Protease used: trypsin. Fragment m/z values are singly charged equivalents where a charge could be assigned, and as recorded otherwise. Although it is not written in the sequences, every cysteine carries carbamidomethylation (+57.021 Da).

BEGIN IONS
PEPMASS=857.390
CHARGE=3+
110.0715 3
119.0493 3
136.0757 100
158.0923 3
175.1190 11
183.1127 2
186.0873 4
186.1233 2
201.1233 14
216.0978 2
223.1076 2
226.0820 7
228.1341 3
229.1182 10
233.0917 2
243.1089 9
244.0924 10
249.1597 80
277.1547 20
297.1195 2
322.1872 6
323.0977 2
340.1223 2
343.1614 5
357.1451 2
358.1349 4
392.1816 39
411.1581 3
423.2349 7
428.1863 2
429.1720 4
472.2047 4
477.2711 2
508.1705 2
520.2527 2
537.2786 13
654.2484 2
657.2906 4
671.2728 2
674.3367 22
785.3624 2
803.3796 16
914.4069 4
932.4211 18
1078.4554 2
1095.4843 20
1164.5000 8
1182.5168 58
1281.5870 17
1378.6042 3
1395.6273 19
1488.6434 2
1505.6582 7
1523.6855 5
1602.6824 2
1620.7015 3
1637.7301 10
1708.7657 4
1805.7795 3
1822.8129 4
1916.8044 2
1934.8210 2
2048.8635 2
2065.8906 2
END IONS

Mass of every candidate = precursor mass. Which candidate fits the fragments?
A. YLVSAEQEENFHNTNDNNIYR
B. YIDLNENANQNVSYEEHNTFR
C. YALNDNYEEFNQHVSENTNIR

Candidate B.

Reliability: 0.99
Ion assignments:
110.0715: imm H
136.0757: imm Y
158.0923: y1-17
175.1190: y1
186.0873: internal-NA
201.1233: internal-ID-28
216.0978: internal-NT
226.0820: internal-NE-18
228.1341: internal-LN
229.1182: internal-ID
243.1089: internal-NQ
244.0924: internal-NE
249.1597: a2
277.1547: b2
322.1872: y2
340.1223: internal-NEN-18
343.1614: internal-DLN
358.1349: internal-NEN
392.1816: b3
423.2349: y3
428.1863: internal-NANQ
429.1720: internal-NENA
472.2047: internal-DLNE
520.2527: y4-17
537.2786: y4
674.3367: y5
785.3624: y6-18
803.3796: y6
914.4069: y7-18
932.4211: y7
1078.4554: y8-17
1095.4843: y8
1164.5000: y9-18
1182.5168: y9
1281.5870: y10
1378.6042: y11-17
1395.6273: y11
1523.6855: y12
1637.7301: y13
1708.7657: y14
1805.7795: y15-17
1822.8129: y15
1934.8210: y16-17
2048.8635: y17-17
2065.8906: y17